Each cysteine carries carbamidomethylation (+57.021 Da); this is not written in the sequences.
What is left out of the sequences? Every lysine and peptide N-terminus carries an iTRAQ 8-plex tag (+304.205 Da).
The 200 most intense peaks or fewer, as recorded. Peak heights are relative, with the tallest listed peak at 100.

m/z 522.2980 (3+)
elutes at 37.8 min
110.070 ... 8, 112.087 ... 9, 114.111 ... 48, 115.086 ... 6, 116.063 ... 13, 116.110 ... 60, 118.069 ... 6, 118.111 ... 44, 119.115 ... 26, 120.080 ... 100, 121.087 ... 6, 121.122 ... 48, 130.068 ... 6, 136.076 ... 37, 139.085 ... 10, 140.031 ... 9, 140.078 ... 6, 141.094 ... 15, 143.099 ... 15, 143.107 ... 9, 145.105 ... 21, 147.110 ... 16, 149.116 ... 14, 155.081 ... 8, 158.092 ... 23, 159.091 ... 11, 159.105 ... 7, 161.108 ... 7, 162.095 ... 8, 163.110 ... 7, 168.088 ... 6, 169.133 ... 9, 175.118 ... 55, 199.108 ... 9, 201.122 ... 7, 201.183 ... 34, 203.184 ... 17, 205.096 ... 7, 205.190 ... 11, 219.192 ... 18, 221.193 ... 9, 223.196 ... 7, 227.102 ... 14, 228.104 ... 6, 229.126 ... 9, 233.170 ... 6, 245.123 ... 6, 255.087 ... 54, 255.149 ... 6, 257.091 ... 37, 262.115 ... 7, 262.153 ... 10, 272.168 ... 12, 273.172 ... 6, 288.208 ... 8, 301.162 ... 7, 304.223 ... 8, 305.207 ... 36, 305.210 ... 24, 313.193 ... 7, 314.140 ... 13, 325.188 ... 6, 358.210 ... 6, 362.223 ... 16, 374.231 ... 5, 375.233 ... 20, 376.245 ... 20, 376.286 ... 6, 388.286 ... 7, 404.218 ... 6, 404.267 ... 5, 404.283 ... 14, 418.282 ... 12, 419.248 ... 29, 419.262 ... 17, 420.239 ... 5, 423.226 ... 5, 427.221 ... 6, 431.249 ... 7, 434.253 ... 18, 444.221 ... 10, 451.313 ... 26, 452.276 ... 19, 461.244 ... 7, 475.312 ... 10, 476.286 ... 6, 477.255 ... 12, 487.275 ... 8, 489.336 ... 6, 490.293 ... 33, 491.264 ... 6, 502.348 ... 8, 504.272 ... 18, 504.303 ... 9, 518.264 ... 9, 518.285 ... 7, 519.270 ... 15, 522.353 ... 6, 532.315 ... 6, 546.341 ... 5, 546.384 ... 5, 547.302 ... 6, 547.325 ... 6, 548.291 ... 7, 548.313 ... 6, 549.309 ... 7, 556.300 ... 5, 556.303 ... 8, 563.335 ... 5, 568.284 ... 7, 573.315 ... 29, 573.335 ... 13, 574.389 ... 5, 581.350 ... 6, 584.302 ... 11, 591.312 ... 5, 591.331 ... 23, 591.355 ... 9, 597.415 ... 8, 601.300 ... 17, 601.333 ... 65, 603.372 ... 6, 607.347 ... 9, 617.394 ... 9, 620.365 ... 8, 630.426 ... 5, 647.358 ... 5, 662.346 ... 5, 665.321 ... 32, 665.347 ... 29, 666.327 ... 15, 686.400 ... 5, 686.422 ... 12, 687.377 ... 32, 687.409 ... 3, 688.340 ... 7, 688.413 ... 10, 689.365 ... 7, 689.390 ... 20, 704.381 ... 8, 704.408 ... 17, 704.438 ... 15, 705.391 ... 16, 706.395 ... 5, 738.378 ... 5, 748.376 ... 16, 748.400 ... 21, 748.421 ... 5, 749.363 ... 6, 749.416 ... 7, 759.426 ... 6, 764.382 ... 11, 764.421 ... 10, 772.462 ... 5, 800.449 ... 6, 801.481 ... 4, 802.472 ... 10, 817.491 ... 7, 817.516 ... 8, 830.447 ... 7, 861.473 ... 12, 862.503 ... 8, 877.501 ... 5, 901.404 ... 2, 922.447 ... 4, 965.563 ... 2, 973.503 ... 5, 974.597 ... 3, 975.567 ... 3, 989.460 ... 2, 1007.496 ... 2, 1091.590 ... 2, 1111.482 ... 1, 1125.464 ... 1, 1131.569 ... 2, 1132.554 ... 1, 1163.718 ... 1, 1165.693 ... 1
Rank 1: NATLLFPESIR
Chance of being right: 99%
Modified residues: only the fixed ones
Chemical formula: C64[13C]7H117N18[15N]O20
Share of listed intensity explained: 27%
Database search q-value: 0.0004
From protein: TBC1 domain family member 9B (TBC1D9B, A0ABI7ZFV4)
Residues: 208-218
Order not fixed by the main ion series: none
Matched peaks:
Imm-R-NH3 112.087
reporter ion 114.111
reporter ion 116.110
reporter ion 118.111
reporter ion 119.115
reporter ion 121.122
y1-NH3+ 158.092
y1+ 175.118
y2+ 288.208
y3-NH3+ 358.210
y3+ 375.233
b1+ 419.262
int. PESI 427.221
y7++ 431.249
b2+ 490.293
y4+ 504.272
a3+ 563.335
b3-H2O+ 573.335
y5-NH3+ 584.302
b3+ 591.331
y5+ 601.333
b4-H2O+ 686.422
b4+ 704.438
y6+ 748.400
b5+ 817.516
y7+ 861.473

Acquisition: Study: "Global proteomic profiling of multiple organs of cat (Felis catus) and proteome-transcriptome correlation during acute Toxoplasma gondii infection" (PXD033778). The specimen is from Felis catus. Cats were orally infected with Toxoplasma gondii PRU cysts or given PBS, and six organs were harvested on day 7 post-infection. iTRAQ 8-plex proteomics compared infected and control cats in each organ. Recorded for this sample: time: 7 days post-infection. The proteins were cleaved with trypsin. MS used: TripleTOF 5600.